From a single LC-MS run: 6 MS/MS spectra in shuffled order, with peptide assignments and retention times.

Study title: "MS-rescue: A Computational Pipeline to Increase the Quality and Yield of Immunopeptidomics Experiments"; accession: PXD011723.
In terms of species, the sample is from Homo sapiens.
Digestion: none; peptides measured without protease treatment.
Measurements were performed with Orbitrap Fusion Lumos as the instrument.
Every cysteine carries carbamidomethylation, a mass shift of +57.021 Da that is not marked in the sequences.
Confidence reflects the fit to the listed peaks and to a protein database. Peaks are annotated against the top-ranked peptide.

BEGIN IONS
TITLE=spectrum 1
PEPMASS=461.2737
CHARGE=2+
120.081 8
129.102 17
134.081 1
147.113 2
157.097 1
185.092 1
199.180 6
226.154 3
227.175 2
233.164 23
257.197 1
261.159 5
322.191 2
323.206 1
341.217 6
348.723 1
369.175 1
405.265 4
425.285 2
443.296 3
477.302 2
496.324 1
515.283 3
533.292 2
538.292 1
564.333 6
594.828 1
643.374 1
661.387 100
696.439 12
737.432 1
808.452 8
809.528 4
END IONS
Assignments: 147.113 [y1 +K], 477.302 [y4 +TTK], 564.333 [y5 +S], 661.387 [y6 +P], 808.452 [y7 +F], 261.159 [b2 +LF], 129.102 [y1-H2O], 257.197 [y2-H2O], 643.374 [y6-H2O], 322.191 [y6-H2O^2], 233.164 [a2], 157.097 [int PS-CO], 185.092 [int PS], 515.283 [int PSTTK], 120.081 [immonium F]
Leading candidate: LFPSTTKK
Match probability: 99%
Could also be: nothing close
Retention time: 35.2 min

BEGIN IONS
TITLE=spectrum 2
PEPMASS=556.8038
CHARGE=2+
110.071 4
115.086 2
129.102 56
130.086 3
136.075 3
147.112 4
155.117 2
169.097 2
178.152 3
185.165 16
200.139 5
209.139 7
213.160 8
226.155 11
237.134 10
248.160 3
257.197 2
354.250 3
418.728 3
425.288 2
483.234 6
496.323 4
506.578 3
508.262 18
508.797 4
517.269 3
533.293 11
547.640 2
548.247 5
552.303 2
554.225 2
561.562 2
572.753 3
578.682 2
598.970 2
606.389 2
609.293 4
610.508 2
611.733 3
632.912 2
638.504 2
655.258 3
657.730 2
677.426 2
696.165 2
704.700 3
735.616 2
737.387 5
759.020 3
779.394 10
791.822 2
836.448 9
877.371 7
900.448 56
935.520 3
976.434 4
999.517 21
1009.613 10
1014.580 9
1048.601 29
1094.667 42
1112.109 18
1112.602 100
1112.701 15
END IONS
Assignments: 147.112 [y1 +K], 248.160 [y2 +T], 609.293 [y5 +DM[+15.9949]V], 737.387 [y6 +K], 900.448 [y7 +Y], 999.517 [y8 +V], 213.160 [b2 +IV], 129.102 [y1-H2O], 130.086 [y1-NH3], 836.448 [y7-CH4SO], 935.520 [y8-CH4SO], 185.165 [a2], 1112.602 [prec], 554.225 [int YKDM[+15.9949]], 136.075 [immonium Y]
Leading candidate: IVYKDM[+15.9949]VTK
Match probability: 99%
Could also be: nothing close
Retention time: 29.4 min

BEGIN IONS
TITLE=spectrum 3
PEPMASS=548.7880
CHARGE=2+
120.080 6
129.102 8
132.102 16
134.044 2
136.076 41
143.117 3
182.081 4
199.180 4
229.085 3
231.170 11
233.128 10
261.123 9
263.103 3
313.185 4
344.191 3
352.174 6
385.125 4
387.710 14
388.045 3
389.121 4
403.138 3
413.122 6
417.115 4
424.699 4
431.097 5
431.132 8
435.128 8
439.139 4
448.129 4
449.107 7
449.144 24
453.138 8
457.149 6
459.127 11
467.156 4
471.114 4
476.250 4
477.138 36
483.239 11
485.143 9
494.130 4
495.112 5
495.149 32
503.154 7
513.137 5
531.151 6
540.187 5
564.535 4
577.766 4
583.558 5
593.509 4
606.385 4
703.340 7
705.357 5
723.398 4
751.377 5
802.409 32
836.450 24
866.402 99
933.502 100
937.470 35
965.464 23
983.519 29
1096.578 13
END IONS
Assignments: 132.102 [y1 +L], 231.170 [y2 +V], 836.450 [y7], 933.502 [y8 +P], 261.123 [b2 +YP], 476.250 [b4 +SK], 751.377 [b6 +QF], 866.402 [b7 +D], 965.464 [b8 +V], 483.239 [b8^2], 424.699 [b7-H2O^2], 233.128 [a2], 937.470 [a8], 263.103 [int FD], 313.185 [int PSK], 344.191 [int SKQ], 703.340 [int PSKQFD], 120.080 [immonium F], 136.076 [immonium Y]
Leading candidate: YPSKQFDVL
Match probability: 99%
Could also be: nothing close
Retention time: 60.0 min

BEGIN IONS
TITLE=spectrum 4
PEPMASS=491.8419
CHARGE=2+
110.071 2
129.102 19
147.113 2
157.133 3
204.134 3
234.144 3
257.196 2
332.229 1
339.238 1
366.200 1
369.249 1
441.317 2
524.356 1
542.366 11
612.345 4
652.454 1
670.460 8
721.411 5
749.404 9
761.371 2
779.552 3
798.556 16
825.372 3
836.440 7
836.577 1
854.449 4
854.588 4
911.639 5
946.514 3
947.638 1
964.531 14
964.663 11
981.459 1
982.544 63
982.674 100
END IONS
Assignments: 147.113 [y1 +K], 204.134 [y2 +G], 332.229 [y3 +K], 542.366 [y5 +PI], 670.460 [y6 +K], 798.556 [y7 +K], 911.639 [y8 +L], 441.317 [b4], 779.552 [b7 +PIK], 836.577 [b8 +G], 129.102 [y1-H2O], 157.133 [a2], 982.674 [prec]
Leading candidate: ALKKPIKGK
Match probability: 99%
Could also be: nothing close
Retention time: 21.0 min

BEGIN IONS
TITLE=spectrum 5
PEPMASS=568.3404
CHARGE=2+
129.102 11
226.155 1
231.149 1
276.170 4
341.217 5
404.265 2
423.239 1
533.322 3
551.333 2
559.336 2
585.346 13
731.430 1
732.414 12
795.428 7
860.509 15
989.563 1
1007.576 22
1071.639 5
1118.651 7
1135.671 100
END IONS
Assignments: 585.346 [y5], 732.414 [y6 +F], 860.509 [y7 +K], 1007.576 [y8 +F], 276.170 [b2 +KF], 404.265 [b3 +K], 551.333 [b4 +F], 989.563 [b8], 129.102 [y1-H2O], 533.322 [b4-H2O], 559.336 [prec-H2O^2], 1135.671 [prec], 423.239 [int FKF]
Leading candidate: KFKFPGRQK
Match probability: 99%
Could also be: nothing close
Retention time: 27.3 min

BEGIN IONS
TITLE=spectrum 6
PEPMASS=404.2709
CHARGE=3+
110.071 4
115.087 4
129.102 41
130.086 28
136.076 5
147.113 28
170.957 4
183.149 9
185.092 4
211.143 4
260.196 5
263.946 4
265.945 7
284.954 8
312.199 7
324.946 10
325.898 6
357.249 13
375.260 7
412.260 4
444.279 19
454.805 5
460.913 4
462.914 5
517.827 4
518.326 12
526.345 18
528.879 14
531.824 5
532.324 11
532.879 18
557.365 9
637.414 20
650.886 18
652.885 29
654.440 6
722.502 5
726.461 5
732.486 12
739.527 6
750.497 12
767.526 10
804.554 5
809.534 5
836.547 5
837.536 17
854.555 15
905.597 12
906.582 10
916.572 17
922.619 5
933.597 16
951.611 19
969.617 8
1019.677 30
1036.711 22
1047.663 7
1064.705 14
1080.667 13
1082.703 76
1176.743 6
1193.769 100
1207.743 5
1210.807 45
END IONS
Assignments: 147.113 [y1 +K], 260.196 [y2 +L], 357.249 [y3 +P], 444.279 [y4 +S], 557.365 [y5 +L], 969.617 [y9], 1082.703 [y10 +L], 526.345 [b5], 654.440 [b6 +K], 767.526 [b7 +L], 854.555 [b8 +S], 951.611 [b9 +P], 129.102 [y1-H2O], 130.086 [y1-NH3], 637.414 [b6-NH3], 750.497 [b7-NH3], 375.260 [b7-H2O^2], 836.547 [b8-H2O], 837.536 [b8-NH3], 933.597 [b9-H2O], 1047.663 [b10-NH3], 739.527 [a7]
Leading candidate: KLRAGKLSPLK
Match probability: 99%
Could also be: nothing close
Retention time: 28.7 min